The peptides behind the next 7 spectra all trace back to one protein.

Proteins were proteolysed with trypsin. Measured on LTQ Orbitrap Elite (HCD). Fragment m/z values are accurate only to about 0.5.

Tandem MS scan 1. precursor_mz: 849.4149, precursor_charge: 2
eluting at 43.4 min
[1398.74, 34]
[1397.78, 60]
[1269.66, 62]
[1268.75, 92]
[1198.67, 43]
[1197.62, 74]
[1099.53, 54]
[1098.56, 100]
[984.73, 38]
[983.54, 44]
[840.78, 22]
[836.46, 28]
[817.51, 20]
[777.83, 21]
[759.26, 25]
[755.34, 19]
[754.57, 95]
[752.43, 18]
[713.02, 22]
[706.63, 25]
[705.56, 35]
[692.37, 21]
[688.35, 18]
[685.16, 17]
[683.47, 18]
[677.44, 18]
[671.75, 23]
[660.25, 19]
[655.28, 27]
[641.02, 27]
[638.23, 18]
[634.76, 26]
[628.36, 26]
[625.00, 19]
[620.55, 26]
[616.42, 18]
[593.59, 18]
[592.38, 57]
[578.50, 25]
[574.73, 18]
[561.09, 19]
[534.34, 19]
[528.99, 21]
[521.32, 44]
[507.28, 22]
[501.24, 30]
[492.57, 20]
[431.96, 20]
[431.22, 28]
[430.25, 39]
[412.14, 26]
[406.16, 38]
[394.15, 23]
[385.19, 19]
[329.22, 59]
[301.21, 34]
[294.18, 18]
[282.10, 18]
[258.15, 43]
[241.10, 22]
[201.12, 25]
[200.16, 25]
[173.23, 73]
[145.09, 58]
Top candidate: TAQEAVDFMIADMKK
Match probability: 0.99
Explained peaks: 406.16 y3, 521.32 y4, 592.38 y5, 705.56 y6, 836.46 y7, 983.54 y8, 492.57 y8++, 1098.56 y9, 1197.62 y10, 1268.75 y11, 1397.78 y12, 173.23 b2, 301.21 b3, 430.25 b4, 501.24 b5, 688.35 y6-NH3, 412.14 b4-H2O, 145.09 a2, 840.78 precursor-H2O++, 1099.53 y9 13C, 1198.67 y10 13C, 1269.66 y11 13C, 1398.74 y12 13C

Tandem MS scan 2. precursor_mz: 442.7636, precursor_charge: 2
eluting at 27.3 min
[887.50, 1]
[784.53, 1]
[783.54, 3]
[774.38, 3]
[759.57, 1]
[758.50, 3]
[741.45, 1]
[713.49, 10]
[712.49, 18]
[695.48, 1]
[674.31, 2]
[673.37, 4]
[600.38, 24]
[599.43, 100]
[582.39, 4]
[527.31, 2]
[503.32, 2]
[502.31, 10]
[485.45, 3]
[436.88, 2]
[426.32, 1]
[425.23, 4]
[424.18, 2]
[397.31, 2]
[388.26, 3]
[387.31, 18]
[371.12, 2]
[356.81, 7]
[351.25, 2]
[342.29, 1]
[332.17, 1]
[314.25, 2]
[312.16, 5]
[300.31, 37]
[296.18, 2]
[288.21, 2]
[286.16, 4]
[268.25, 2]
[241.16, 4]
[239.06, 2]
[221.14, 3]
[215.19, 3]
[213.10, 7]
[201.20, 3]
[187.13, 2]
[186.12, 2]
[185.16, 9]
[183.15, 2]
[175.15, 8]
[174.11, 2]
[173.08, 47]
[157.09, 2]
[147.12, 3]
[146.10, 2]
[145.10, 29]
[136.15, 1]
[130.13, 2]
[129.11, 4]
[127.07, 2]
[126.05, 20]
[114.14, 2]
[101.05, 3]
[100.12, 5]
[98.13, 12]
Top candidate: TALPDVIR
Match probability: 0.99
Explained peaks: 175.15 y1, 387.31 y3, 502.31 y4, 599.43 y5, 300.31 y5++, 712.49 y6, 356.81 y6++, 783.54 y7, 173.08 b2, 286.16 b3, 582.39 y5-NH3, 145.10 a2, 388.26 y3 13C, 503.32 y4 13C, 600.38 y5 13C, 713.49 y6 13C, 784.53 y7 13C

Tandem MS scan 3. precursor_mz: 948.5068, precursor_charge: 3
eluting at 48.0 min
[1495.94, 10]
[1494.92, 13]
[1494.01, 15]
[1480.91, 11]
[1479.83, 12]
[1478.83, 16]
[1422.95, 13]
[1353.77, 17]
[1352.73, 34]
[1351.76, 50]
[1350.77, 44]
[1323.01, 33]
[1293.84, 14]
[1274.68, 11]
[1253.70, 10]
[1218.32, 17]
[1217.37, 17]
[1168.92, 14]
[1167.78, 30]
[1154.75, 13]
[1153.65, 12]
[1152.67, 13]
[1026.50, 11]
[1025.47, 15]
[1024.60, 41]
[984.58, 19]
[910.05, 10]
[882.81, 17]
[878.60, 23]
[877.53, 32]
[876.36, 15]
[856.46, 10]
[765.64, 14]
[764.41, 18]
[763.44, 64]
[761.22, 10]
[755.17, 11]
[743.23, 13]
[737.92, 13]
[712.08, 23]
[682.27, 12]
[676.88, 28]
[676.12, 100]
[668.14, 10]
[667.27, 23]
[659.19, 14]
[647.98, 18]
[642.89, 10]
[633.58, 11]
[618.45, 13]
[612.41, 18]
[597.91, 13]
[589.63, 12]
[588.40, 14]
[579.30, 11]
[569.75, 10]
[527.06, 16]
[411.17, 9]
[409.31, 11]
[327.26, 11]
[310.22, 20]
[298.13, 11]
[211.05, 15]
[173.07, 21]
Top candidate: SLPLVTNDKGQVLGAPTQFNPSGIAYR
Match probability: 0.99
Explained peaks: 409.31 y3, 579.30 y5, 763.44 y7, 877.53 y8, 1024.60 y9, 1152.67 y10, 1253.70 y11, 1350.77 y12, 676.12 y12++, 1478.83 y14, 910.05 y17++, 1167.78 y22++, 1217.37 y23++, 298.13 b3, 1422.95 b14, 712.08 b14++, 1494.01 b15, 764.41 y7 13C, 878.60 y8 13C, 1025.47 y9 13C, 1479.83 y14 13C, 1494.92 b15 13C

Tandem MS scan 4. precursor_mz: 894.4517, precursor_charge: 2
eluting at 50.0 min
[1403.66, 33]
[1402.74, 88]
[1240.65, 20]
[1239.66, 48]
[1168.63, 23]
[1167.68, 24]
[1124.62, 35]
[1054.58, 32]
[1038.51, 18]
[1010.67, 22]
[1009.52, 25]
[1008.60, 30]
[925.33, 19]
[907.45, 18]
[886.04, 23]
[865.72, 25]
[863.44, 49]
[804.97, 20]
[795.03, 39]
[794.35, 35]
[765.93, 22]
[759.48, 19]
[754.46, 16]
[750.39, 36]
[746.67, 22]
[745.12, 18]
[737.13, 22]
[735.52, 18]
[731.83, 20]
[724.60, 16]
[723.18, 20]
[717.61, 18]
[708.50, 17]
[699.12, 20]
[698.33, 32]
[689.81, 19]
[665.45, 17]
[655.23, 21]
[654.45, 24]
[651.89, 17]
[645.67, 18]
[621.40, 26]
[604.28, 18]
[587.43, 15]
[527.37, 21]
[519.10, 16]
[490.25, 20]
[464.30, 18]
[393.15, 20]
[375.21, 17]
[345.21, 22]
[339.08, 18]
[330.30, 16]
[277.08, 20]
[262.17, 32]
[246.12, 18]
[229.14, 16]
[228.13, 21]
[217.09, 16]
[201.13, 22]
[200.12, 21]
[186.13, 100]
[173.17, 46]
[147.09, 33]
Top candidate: SLGKYDNFLENNFVK
Match probability: 0.99
Explained peaks: 147.09 y1, 246.12 y2, 393.15 y3, 621.40 y5, 750.39 y6, 863.44 y7, 1124.62 y9, 1239.66 y10, 1402.74 y11, 765.93 y12++, 794.35 y13++, 201.13 b2, 1038.51 b9, 1167.68 b10, 698.33 b12++, 228.13 y2-H2O, 375.21 y3-H2O, 490.25 y4-NH3, 604.28 y5-NH3, 907.45 b8-H2O, 173.17 a2, 1240.65 y10 13C, 1403.66 y11 13C

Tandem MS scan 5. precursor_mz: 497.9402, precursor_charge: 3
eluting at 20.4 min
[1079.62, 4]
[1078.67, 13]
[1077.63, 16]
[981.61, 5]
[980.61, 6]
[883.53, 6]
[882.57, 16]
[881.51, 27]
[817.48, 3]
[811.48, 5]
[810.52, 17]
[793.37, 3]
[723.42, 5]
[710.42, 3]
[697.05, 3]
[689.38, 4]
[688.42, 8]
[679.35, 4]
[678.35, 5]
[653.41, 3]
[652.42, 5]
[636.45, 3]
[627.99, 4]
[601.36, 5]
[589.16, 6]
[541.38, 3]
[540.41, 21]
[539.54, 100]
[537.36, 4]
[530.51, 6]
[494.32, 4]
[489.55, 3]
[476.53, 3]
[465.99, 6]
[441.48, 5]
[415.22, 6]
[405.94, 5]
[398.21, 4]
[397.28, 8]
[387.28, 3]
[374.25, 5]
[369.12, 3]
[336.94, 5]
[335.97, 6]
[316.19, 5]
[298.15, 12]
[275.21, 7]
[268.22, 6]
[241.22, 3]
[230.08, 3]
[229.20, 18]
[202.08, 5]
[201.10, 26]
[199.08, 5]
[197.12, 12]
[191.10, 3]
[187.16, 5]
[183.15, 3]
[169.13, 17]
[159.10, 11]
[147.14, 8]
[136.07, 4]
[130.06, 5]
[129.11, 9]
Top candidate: VESVPVASADYVKK
Match probability: 0.99
Explained peaks: 147.14 y1, 275.21 y2, 374.25 y3, 537.36 y4, 652.42 y5, 723.42 y6, 810.52 y7, 405.94 y7++, 881.51 y8, 441.48 y8++, 980.61 y9, 1077.63 y10, 539.54 y10++, 697.05 y13++, 229.20 b2, 316.19 b3, 415.22 b4, 129.11 y1-H2O, 298.15 b3-H2O, 494.32 b5-H2O, 201.10 a2, 136.07 immonium Y, 811.48 y7 13C, 882.57 y8 13C, 1078.67 y10 13C

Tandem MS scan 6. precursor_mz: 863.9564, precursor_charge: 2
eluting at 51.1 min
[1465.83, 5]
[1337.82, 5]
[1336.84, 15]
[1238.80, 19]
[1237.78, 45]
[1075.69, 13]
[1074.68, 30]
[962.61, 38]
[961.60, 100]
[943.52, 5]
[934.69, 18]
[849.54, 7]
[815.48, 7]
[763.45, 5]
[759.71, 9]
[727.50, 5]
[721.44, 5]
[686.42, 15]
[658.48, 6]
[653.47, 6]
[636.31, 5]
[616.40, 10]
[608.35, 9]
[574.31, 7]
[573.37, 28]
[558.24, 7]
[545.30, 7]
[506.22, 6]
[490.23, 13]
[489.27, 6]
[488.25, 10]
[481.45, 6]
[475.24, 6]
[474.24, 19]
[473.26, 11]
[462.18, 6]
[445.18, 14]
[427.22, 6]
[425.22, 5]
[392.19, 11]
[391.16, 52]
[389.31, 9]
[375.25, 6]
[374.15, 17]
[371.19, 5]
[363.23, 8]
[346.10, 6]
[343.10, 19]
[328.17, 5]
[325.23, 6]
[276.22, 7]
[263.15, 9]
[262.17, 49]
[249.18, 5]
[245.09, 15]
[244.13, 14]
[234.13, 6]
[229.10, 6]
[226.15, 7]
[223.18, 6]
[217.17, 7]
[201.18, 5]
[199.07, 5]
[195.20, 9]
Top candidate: FNEVYLPTFQVIEK
Match probability: 0.99
Explained peaks: 276.22 y2, 389.31 y3, 488.25 y4, 616.40 y5, 763.45 y6, 961.60 y8, 481.45 y8++, 1074.68 y9, 1237.78 y10, 1336.84 y11, 1465.83 y12, 262.17 b2, 391.16 b3, 490.23 b4, 653.47 b5, 371.19 y3-H2O, 943.52 y8-H2O, 244.13 b2-H2O, 245.09 b2-NH3, 374.15 b3-NH3, 473.26 b4-NH3, 636.31 b5-NH3, 234.13 a2, 363.23 a3, 462.18 a4, 392.19 b3 13C, 962.61 y8 13C, 1075.69 y9 13C, 1238.80 y10 13C, 1337.82 y11 13C

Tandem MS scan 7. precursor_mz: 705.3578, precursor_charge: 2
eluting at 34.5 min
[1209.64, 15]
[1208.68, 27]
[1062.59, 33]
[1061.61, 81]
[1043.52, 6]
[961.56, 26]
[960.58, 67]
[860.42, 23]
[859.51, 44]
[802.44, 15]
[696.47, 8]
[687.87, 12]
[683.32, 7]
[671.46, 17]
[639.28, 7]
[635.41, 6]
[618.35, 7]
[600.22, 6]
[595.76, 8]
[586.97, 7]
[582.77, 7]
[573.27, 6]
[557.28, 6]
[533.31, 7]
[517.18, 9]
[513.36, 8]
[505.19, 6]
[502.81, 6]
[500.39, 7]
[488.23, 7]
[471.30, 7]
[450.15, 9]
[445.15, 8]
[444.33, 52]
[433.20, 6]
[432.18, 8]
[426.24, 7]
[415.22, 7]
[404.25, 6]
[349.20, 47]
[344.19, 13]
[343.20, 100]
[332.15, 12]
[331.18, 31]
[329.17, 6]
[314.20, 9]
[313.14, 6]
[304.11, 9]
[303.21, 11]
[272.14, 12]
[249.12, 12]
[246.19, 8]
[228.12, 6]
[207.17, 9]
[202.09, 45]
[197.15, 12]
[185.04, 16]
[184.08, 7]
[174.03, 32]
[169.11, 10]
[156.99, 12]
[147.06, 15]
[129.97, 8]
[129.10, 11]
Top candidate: NSFTTGMNITPVK
Match probability: 0.99
Explained peaks: 147.06 y1, 246.19 y2, 343.20 y3, 444.33 y4, 557.28 y5, 671.46 y6, 802.44 y7, 859.51 y8, 960.58 y9, 1061.61 y10, 1208.68 y11, 202.09 b2, 349.20 b3, 450.15 b4, 129.10 y1-H2O, 228.12 y2-H2O, 426.24 y4-H2O, 1043.52 y10-H2O, 184.08 b2-H2O, 185.04 b2-NH3, 331.18 b3-H2O, 432.18 b4-H2O, 533.31 b5-H2O, 174.03 a2, 696.47 precursor-H2O++, 445.15 y4 13C, 860.42 y8 13C, 961.56 y9 13C, 1062.59 y10 13C, 1209.64 y11 13C

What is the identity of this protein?
Extracellular solute-binding protein family 1 (Ccel_2112, B8I424, Ruminiclostridium cellulolyticum).

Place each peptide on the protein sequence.
VESVPVASADYVKK (90-103), TALPDVIR (112-119), SLPLVTNDKGQVLGAPTQFNPSGIAYR (153-179), FNEVYLPTFQVIEK (248-261), NSFTTGMNITPVK (357-369), SLGKYDNFLENNFVK (405-419), TAQEAVDFMIADMKK (429-443).

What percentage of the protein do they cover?
24%, that is 106 of 449 residues.